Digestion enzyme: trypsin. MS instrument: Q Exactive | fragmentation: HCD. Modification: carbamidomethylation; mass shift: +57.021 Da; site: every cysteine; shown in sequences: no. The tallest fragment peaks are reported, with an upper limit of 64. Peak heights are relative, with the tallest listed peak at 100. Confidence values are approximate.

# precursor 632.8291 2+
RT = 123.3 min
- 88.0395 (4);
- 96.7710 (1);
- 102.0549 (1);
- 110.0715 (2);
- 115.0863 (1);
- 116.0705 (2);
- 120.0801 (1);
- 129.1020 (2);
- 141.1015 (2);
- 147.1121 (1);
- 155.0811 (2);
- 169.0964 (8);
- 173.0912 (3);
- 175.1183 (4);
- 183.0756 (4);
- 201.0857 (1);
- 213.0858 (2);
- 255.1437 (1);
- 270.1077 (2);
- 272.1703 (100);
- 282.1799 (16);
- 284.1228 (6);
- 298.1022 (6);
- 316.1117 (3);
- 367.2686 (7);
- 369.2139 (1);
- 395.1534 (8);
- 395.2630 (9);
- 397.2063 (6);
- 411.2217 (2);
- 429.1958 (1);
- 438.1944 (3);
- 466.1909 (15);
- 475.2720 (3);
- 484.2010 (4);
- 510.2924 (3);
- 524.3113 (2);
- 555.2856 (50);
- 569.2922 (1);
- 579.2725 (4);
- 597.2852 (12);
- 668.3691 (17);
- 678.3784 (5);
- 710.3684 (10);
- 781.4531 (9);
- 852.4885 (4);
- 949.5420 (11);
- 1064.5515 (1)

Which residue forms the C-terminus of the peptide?
That is arginine (R).

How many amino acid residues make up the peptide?
Length: 12 residues.

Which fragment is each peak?
y1 = 175.1183 | y2 = 272.1703 | y5 = 555.2856 | y6 = 668.3691 | y7 = 781.4531 | y8 = 852.4885 | y9 = 949.5420 | y9++ = 475.2720 | b2 = 201.0857 | b3 = 316.1117 | b5 = 484.2010 | b6 = 597.2852 | b7 = 710.3684 | y2-NH3 = 255.1437 | b2-H2O = 183.0756 | b3-H2O = 298.1022 | b4-H2O = 395.1534 | b5-H2O = 466.1909 | b6-H2O = 579.2725 | a1 = 102.0549 | a2 = 173.0912 | a6 = 569.2922 | int PA-CO = 141.1015 | int PA = 169.0964 | int DP = 213.0858 | int PAL = 282.1799 | int ADP = 284.1228 | int PALI = 395.2630 | int DPAL = 397.2063 | D immonium = 88.0395

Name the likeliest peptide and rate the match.
EADPALIPADPR (confidence 99%)

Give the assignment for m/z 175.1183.
The peak at m/z 175.1183 comes from y1, that is, the last residue (R), charge 1+.

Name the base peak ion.
The peak at m/z 272.1703 is assigned to y2, which represents the last 2 residues (PR), charge 1+.